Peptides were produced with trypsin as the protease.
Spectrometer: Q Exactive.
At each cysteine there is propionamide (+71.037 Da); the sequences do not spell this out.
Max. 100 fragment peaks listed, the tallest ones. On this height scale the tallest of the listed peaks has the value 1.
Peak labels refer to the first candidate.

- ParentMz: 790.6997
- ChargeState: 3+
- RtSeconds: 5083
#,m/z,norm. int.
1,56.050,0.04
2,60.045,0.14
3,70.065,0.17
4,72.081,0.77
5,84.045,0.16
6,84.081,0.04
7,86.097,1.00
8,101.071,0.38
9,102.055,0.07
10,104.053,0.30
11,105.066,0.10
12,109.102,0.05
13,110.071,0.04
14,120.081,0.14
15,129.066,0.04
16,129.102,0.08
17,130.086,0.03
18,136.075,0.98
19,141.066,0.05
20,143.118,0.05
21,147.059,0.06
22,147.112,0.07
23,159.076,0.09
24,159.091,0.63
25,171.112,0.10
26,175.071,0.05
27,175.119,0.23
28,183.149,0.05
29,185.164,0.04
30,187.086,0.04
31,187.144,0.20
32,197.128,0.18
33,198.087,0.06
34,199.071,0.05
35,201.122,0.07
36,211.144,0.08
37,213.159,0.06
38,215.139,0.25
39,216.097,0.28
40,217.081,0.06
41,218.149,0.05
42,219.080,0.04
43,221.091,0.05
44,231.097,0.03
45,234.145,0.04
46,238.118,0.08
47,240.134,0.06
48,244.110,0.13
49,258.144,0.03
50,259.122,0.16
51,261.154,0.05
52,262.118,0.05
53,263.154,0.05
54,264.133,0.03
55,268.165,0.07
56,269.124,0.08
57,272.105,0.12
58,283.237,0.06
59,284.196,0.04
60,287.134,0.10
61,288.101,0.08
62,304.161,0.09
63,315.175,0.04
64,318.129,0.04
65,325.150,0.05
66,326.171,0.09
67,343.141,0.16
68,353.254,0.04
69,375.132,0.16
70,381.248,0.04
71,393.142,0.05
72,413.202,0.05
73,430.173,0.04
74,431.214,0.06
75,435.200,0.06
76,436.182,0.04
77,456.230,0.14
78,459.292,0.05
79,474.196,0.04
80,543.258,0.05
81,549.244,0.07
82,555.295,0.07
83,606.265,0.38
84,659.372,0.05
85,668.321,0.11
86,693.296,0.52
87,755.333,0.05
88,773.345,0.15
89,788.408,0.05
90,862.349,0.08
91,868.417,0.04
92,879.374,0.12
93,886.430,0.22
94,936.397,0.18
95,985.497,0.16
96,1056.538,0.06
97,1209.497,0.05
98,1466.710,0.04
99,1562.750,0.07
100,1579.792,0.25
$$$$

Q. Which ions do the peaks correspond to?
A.
60.05: imm S
70.07: imm P
72.08: imm V
84.05: imm E-H2O
86.10: imm L/I
101.07: imm Q
102.06: imm E
104.05: imm M
136.08: imm Y
141.07: internal-AS-H2O
143.12: internal-VA-CO
159.08: internal-AS
159.09: imm W
171.11: internal-VA
175.12: y1
185.16: internal-LV-CO
187.14: a2
197.13: b2-H2O
198.09: internal-SQ-H2O
199.07: internal-ES-H2O
213.16: internal-LV
215.14: b2
216.10: internal-SQ
217.08: internal-ES
221.09: internal-YG
231.10: internal-TE
240.13: internal-VAS-H2O
244.11: internal-PC-CO
258.14: internal-VAS
272.11: internal-PC
284.20: internal-ALV
287.13: y2-NH3
304.16: y2
318.13: internal-TES
326.17: b3-H2O
343.14: internal-PCA
375.13: internal-NME
413.20: b4-H2O
430.17: internal-SPCA
431.21: b4
435.20: y3
436.18: internal-SQYG
549.24: y4
555.30: internal-PCALV
606.27: y5
693.30: y6
755.33: b7-H2O
773.35: b7
862.35: y7-NH3
868.42: b8-H2O
879.37: y7
886.43: b8
936.40: y8
985.50: b9
1056.54: b10
1209.50: y10-H2O

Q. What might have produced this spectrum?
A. {"LTESPCALVASQYGWSGNMER": "secure"}
Another precursor seems to contribute: SSMSVTSLEAELQAK (2+), giving y1 147.11, b2 175.07, y2 218.15, b4 393.14, y4 459.29, y6 659.37, y7 788.41